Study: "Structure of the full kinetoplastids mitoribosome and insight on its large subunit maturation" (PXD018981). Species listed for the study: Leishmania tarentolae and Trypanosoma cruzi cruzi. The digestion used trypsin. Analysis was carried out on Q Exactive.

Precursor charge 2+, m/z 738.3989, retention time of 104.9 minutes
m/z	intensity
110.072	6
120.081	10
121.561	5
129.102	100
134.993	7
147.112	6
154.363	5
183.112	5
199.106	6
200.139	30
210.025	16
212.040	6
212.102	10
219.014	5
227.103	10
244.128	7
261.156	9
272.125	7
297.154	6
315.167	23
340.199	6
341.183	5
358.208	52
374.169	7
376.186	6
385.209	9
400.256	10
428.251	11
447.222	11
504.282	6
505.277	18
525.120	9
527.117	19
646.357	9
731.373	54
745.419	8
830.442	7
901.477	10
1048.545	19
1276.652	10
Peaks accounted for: 147.112: y1 +K, 261.156: y2 +N, 358.208: y3 +P, 505.277: y4 +F, 731.373: y6 +PE, 830.442: y7 +V, 901.477: y8 +A, 1048.545: y9 +F, 1276.652: y11 +DI, 200.139: b2 +AK, 315.167: b3 +D, 428.251: b4 +I, 646.357: b6 +FA, 745.419: b7 +V, 129.102: y1-H2O, 244.128: y2-NH3, 340.199: y3-H2O, 341.183: y3-NH3, 183.112: b2-NH3, 297.154: b3-H2O, 400.256: a4, 199.106: internal PE-CO, 212.102: internal PN, 227.103: internal PE, 374.169: internal PEF, 376.186: internal DIF, 447.222: internal DIFA, 504.282: internal KDIF, 120.081: F immonium
Suggested sequence: AKDIFAVPEFPNK 0.99
PTMs: none
Monoisotopic mass: 1474.7820 Da
Explained intensity: 83%
Protein: Ribosomal protein L11, putative (LtaPh_2722900, A0A640KJI4)
Residues: 35-47
Order taken from the database: A1-K2, P8-E9